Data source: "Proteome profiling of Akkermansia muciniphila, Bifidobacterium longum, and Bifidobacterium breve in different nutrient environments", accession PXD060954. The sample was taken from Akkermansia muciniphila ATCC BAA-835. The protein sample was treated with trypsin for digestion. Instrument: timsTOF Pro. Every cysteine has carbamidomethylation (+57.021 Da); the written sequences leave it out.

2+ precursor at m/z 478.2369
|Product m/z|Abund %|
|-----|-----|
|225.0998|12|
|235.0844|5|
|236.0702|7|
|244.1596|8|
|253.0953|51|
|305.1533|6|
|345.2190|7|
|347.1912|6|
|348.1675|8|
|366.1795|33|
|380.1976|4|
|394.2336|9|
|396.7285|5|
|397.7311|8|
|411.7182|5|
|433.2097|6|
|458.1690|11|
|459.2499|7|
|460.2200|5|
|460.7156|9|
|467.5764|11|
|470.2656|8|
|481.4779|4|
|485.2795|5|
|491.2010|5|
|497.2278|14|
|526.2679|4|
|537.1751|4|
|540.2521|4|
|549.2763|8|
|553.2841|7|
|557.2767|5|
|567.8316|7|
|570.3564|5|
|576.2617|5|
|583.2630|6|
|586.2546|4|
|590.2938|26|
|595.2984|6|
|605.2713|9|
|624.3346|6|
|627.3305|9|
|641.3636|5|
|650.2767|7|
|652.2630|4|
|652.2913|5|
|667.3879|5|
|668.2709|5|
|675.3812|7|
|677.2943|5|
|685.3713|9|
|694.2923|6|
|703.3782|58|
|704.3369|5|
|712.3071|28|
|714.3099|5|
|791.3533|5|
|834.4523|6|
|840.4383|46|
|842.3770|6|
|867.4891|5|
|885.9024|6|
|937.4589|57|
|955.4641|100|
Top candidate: DHIMNTPK, probability 0.99
Monoisotopic mass: 954.4593 Da
Mass error: -0.1 ppm
Intensity explained: 54%
Bonds covered: 6 of 7
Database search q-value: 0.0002
Protein: Glutamate--tRNA ligase (gltX, B2UN91)
Position in protein: 176-183
Measured neutral mass: 954.459 Da
Specificity: one end was not made by the enzyme
Residues the ladder does not order: P7-K8
Identified fragments:
225.0998,a2
235.0844,b2-H2O
253.0953,b2
345.2190,y3
348.1675,b3-H2O
366.1795,b3
411.7182,y7-H2O(2+)
459.2499,y4
460.2200,internal IMNT
590.2938,y5
685.3713,y6-H2O
694.2923,b6-H2O
703.3782,y6
712.3071,b6
791.3533,b7-H2O
840.4383,y7
955.4641,p